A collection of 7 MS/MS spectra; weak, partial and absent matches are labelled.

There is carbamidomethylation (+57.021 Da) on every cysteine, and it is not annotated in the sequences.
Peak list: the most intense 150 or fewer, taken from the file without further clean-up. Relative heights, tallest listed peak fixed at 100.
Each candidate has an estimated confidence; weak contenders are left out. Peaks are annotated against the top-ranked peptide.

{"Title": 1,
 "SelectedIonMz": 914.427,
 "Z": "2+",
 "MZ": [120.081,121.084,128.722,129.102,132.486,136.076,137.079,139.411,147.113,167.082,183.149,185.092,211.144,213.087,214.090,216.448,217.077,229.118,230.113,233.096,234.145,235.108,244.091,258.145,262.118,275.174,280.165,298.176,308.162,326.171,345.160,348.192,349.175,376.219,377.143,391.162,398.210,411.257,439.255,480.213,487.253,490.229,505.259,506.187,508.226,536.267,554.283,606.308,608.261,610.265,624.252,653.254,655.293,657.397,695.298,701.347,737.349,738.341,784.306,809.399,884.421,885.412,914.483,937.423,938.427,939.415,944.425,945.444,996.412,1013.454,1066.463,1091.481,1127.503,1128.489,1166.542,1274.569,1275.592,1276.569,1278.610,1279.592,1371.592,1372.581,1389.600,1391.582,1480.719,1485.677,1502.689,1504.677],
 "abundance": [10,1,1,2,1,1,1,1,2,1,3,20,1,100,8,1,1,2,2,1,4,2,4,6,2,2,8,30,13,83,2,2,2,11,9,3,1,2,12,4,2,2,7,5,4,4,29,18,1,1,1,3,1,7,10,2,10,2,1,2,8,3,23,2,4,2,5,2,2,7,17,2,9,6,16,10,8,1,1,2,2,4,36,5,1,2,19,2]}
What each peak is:
m/z 147.113: y1 +K
m/z 234.145: y2 +S
m/z 349.175: y3 +D
m/z 480.213: y4 +M
m/z 608.261: y5 +Q
m/z 695.298: y6 +S
m/z 937.423: y8 +EL
m/z 1066.463: y9 +E
m/z 1278.610: y11 +LV
m/z 129.102: y1-H2O
m/z 120.081: Imm-F
m/z 121.084: Imm-F isotope
m/z 938.427: y8 isotope
Proposed peptides:
#1 ATFNDLVEELSQMDSK picked at isotope +1, 0.85

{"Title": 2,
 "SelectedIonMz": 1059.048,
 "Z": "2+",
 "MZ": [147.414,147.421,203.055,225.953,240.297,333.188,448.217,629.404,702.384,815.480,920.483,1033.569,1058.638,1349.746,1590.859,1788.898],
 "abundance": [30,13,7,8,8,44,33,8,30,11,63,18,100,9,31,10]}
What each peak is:
m/z 333.188: y3 +SAR
m/z 448.217: y4 +N[Deamidated]
m/z 920.483: y8
m/z 1033.569: y9 +L
m/z 1590.859: y15
Proposed peptides:
#1 GPEAATGGQTLTLPVYLN[Deamidated]SAR, 0.90

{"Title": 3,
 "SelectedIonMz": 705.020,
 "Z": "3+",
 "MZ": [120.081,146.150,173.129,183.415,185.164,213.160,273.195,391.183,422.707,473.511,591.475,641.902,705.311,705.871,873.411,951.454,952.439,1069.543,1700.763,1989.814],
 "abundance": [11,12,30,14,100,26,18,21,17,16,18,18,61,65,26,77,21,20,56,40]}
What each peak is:
m/z 391.183: y3 +N[Deamidated]EK
m/z 1069.543: y8
m/z 1700.763: y14
m/z 213.160: b2 +LV
m/z 185.164: a2
Proposed peptides:
#1 LVSLSDDNSLHLWEIN[Deamidated]EK, 0.45

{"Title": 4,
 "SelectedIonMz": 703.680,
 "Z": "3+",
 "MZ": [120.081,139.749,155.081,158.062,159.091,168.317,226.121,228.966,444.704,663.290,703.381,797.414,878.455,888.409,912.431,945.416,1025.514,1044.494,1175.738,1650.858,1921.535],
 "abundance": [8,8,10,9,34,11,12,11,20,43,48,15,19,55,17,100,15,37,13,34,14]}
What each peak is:
m/z 663.290: y6
m/z 888.409: y8 +PQ
m/z 444.704: y8^2+
m/z 945.416: y9 +G
m/z 1044.494: y10 +V
m/z 1650.858: y15
m/z 878.455: b9
m/z 155.081: int GP
m/z 226.121: int PQ
m/z 159.091: Imm-W
Proposed peptides:
#1 AGAEEPPLLWVGPQAADCAR picked at isotope +1, 0.90

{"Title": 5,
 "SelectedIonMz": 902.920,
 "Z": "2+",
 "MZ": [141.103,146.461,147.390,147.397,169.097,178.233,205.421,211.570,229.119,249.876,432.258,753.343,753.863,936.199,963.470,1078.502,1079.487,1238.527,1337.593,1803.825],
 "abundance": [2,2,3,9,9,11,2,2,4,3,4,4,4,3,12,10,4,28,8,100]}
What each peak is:
m/z 432.258: y4
m/z 963.470: y9
m/z 1078.502: y10 +N[Deamidated]
m/z 1238.527: y11 +C
m/z 1337.593: y12 +V
m/z 753.343: y14^2+ +PA
m/z 229.119: b2 +VE
Proposed peptides:
#1 VEAPAVCN[Deamidated]SCNAVISGR, 0.90

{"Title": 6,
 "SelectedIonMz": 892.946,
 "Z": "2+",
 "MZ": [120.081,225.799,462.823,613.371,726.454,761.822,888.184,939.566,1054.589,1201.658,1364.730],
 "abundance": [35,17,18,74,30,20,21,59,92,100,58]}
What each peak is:
m/z 613.371: y5
m/z 726.454: y6 +L
m/z 939.566: y8 +NV
m/z 1054.589: y9 +D
m/z 1201.658: y10 +F
m/z 1364.730: y11 +Y
m/z 120.081: Imm-F
Proposed peptides:
#1 SGFEYFDNVLPLVER, 0.90

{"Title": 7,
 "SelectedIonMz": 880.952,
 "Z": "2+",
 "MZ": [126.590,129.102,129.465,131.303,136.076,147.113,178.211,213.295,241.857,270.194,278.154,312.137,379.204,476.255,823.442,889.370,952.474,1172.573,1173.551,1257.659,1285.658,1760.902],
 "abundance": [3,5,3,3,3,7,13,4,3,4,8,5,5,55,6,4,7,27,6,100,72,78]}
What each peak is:
m/z 147.113: y1 +K
m/z 278.154: y2 +M
m/z 379.204: y3 +T
m/z 476.255: y4 +P
m/z 823.442: y15^2+
m/z 1172.573: b11
m/z 1285.658: b12 +I
m/z 129.102: y1-H2O
m/z 1257.659: a12
m/z 1760.902: p
m/z 136.076: Imm-Y
Proposed peptides:
#1 N[Deamidated]DRPGGLLQYGIPTMK, 0.60
#2 NDRPGGLLQ[Deamidated]YGIPTMK, 0.30
Localization is not certain.

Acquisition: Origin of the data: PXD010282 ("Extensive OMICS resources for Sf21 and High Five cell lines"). The study's record names Spodoptera frugiperda and Trichoplusia ni. enzyme=trypsin. Charge deconvolution was applied to those fragments whose charge was readable.